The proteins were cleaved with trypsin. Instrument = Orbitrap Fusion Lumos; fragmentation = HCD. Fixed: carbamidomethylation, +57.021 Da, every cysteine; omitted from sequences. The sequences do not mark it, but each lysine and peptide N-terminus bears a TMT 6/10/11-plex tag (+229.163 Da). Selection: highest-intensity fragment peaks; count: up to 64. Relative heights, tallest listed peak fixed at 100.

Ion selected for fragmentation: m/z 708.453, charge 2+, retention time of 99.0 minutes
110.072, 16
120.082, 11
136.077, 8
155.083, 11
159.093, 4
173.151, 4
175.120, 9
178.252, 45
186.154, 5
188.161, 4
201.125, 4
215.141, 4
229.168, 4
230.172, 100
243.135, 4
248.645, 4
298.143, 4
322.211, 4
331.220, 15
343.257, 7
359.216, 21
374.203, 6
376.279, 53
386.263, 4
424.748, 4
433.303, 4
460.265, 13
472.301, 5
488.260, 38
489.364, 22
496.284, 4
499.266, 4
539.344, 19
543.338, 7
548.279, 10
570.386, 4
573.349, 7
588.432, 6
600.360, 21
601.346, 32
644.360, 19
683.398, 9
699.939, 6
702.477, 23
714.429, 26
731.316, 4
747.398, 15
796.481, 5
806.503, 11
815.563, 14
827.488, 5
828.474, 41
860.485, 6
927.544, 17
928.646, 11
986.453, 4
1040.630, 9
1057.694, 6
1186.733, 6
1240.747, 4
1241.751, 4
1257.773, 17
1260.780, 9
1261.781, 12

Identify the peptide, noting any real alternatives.
EELINVLK (prob. 0.99)

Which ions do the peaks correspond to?
376.279,y1
489.364,y2
588.432,y3
702.477,y4
815.563,y5
928.646,y6
1057.694,y7
359.216,b1
488.260,b2
601.346,b3
714.429,b4
828.474,b5
927.544,b6
1040.630,b7
331.220,a1
460.265,a2
573.349,a3
699.939,p-17(2+)
215.141,EL-28 internal
243.135,EL internal
230.172,cleaved tag
Probable co-eluting peptide: LEAGM[Oxidation]ILTNEPGIYK (3+, m/z 708.41): b2 472.301, y2 539.344, b3 543.338, b4 600.360, b5 747.398, y5 806.503, b6 860.485